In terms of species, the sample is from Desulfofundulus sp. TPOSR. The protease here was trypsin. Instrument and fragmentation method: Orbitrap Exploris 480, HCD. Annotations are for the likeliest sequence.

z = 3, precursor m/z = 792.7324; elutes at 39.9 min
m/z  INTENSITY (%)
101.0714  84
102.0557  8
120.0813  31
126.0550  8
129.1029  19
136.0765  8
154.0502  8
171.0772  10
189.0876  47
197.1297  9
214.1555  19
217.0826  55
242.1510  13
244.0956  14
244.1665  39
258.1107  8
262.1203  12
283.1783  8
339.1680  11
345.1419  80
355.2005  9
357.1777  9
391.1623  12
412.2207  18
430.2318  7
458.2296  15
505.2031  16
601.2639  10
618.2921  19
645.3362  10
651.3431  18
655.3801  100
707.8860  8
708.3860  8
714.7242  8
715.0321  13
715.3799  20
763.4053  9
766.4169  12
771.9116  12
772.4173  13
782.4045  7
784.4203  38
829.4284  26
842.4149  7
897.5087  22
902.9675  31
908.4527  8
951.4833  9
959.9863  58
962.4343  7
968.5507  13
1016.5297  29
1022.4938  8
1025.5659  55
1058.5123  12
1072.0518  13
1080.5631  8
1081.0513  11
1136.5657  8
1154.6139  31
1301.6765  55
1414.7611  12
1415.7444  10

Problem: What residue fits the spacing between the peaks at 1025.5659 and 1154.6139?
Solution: The step is 129.0480; glutamate (E) has residue mass 129.0426 and matches it.

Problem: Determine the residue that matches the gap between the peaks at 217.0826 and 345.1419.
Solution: The residue matching the gap of 128.0593 is glutamine (Q), residue mass 128.0586.

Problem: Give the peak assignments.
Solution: 244.1665 is y2, 655.3801 is y6, 784.4203 is y7, 897.5087 is y8, 968.5507 is y9, 1025.5659 is y10, 1154.6139 is y11, 1301.6765 is y12, 651.3431 is y12++, 1414.7611 is y13, 707.8860 is y13++, 771.9116 is y14++, 829.4284 is y15++, 902.9675 is y16++, 959.9863 is y17++, 1016.5297 is y18++, 1080.5631 is y19++, 217.0826 is b2, 345.1419 is b3, 458.2296 is b4, 962.4343 is b8, 129.1029 is y1-H2O, 355.2005 is y3-H2O, 242.1510 is y4-H2O++, 766.4169 is y7-H2O, 763.4053 is y14-NH3++, 951.4833 is y17-NH3++, 1072.0518 is y19-NH3++, 1136.5657 is y20-NH3++, 1058.5123 is b19-NH3++, 189.0876 is a2, 430.2318 is a4, 244.0956 is int. DQ, 258.1107 is int. EQ, 262.1203 is int. NF, 283.1783 is int. PGK, 357.1777 is int. DQI, 391.1623 is int. FDQ, 412.2207 is int. EPGK, 505.2031 is int. NFDQ, 101.0714 is Q immonium, 102.0557 is E immonium, 120.0813 is F immonium, 708.3860 is y13++ isotope, 772.4173 is y14++ isotope

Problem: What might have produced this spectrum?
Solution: SEQINFDQIFEGAIEPGKEPK (prob. 0.98)

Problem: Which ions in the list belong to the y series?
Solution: y2, y6, y7, y8, y9, y10, y11, y12, y13, y14, y15, y16, y17, y18 and y19.

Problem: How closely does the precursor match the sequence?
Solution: The error is +4.6 ppm, given a calculated m/z of 792.7288.

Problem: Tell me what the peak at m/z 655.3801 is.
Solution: The signal at m/z 655.3801 corresponds to y6, namely the last 6 residues (PGKEPK), charge 1+.